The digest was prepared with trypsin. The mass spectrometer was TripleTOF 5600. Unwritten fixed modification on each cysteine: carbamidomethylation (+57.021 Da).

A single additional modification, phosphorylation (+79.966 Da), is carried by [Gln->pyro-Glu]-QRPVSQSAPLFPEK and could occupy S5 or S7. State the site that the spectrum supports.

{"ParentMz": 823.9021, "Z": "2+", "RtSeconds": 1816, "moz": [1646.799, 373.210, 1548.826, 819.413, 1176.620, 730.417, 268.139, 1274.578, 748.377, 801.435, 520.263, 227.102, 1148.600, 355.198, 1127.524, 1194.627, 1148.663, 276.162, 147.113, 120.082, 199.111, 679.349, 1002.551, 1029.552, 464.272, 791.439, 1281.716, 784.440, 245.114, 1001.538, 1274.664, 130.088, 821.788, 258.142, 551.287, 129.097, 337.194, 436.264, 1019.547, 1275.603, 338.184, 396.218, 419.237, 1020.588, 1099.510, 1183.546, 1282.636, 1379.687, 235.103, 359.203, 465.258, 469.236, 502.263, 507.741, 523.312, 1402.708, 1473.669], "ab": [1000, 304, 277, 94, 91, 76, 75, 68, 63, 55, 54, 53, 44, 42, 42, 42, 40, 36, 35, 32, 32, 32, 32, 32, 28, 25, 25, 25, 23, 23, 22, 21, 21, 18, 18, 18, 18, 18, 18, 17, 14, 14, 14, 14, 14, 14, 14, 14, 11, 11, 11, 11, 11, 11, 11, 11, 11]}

Compatible with b5 at 551.287 and b6 at 679.349: S7. Not compatible: S5. Position of the modification: S7. Written out: [Gln->pyro-Glu]-QRPVSQS[Phospho]APLFPEK.

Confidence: 99%
Assignments: F immonium = 120.08, y1-NH3 = 130.09, y1 = 147.11, y2-H2O = 258.14, b2 = 268.14, a3 = 337.19, y3-H2O = 355.20, y3 = 373.21, y4-H2O = 502.26, b5 = 551.29, b6 = 679.35, y6 = 730.42, b7-H3PO4 = 748.38, y7 = 801.44, b8-H3PO4 = 819.41, b10-H3PO4 = 1029.55, b10 = 1127.52, b11-H3PO4 = 1176.62, y10 = 1183.55, b11 = 1274.58, y12 = 1379.69, b13-H3PO4 = 1402.71, precursor = 1646.80